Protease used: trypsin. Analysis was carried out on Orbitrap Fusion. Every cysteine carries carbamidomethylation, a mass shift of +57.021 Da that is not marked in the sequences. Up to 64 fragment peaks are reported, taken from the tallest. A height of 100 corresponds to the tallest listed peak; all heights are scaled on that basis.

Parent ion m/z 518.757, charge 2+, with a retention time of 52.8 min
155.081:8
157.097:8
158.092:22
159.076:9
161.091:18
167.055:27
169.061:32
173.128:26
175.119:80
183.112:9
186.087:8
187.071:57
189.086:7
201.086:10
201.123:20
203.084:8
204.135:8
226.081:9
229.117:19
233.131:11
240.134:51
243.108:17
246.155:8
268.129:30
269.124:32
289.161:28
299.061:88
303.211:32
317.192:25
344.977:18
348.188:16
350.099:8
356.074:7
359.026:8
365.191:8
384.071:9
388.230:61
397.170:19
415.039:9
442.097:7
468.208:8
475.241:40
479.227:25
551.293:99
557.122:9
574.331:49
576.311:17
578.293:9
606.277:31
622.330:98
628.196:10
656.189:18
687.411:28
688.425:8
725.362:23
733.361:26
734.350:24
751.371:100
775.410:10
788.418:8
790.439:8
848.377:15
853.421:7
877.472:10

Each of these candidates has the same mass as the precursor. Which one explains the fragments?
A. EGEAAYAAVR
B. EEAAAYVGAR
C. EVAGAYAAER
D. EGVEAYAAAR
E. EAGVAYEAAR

Choice D (EGVEAYAAAR). b and y ions matched: 2 for A, 3 for B, 3 for C, 8 for D and 4 for E.

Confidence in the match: 0.99
Peak labels: 751.371 (y7), 551.293 (y5), 622.330 (y6), 175.119 (y1), 388.230 (y4), 187.071 (b2), 169.061 (b2-H2O), 268.129 (b3-H2O), 733.361 (y7-H2O), 317.192 (y3), 734.350 (y7-NH3), 158.092 (y1-NH3), 201.123 (internal VE-CO), 229.117 (internal VE), 397.170 (b4-H2O), 201.086 (internal EA), 159.076 (a2), 246.155 (y2), 157.097 (internal GV), 468.208 (b5-H2O)
Likely co-fragmented peptide: TSNQMWGGR [z=2] - 189.086 (b2), 289.161 (y3), 475.241 (y4), 606.277 (y5), 848.377 (y7)